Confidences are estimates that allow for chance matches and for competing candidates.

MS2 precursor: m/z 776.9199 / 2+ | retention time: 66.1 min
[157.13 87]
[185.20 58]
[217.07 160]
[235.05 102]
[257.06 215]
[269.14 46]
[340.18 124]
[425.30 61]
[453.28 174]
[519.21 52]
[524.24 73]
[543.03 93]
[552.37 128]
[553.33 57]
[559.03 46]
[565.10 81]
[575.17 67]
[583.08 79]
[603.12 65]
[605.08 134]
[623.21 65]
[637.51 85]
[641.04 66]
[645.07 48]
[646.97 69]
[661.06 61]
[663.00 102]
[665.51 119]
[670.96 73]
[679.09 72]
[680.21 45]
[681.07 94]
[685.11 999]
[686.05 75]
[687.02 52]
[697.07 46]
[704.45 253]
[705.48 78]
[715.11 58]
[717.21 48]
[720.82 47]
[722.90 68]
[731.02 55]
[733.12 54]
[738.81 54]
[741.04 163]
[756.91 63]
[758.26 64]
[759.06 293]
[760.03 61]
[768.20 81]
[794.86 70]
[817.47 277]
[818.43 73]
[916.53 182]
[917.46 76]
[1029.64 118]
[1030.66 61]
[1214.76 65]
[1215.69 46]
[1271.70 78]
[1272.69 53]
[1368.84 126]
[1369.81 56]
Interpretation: AIPGGGALVLGQEQDK
Match probability: 99%
Competing matches: none found
Mods: none | Error: -0.3 ppm | Explained intensity: 48% | Bond coverage: 9 of 15 | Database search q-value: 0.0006 | Observed mass: 1551.825 Da | Order not fixed by the main ion series: A1-I2, G11-Q12, E13-K16
Fragment ions: 157.13 (a2) | 185.20 (b2) | 425.30 (a6) | 453.28 (b6) | 519.21 (y4) | 524.24 (b7) | 637.51 (b8) | 685.11 (y14++) | 704.45 (y6) | 705.48 (y6 isotope) | 768.20 (precursor-H2O++) | 817.47 (y7) | 818.43 (y7 isotope) | 916.53 (y8) | 917.46 (y8 isotope) | 1029.64 (y9) | 1030.66 (y9 isotope) | 1214.76 (y12) | 1215.69 (y12 isotope) | 1271.70 (y13) | 1272.69 (y13 isotope) | 1368.84 (y14) | 1369.81 (y14 isotope)

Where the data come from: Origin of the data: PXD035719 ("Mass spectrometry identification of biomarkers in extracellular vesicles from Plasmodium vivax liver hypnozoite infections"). Plasma-derived extracellular vesicles from P. vivax-infected liver-chimeric FRG huHep mice were profiled by proteomics. Mice were uninfected, infected by mosquito bite or intravenous sporozoites, and some were treated with MMV048, tafenoquine or DMSO to enrich latent hypnozoites. The aim is to find parasite proteins in EVs as hypnozoite biomarkers. Recorded for this sample: material: plasma extracellular vesicles. Proteins were cut into peptides with trypsin. Measured on Orbitrap Fusion Lumos (HCD). Fragment tolerance: 0.5 m/z.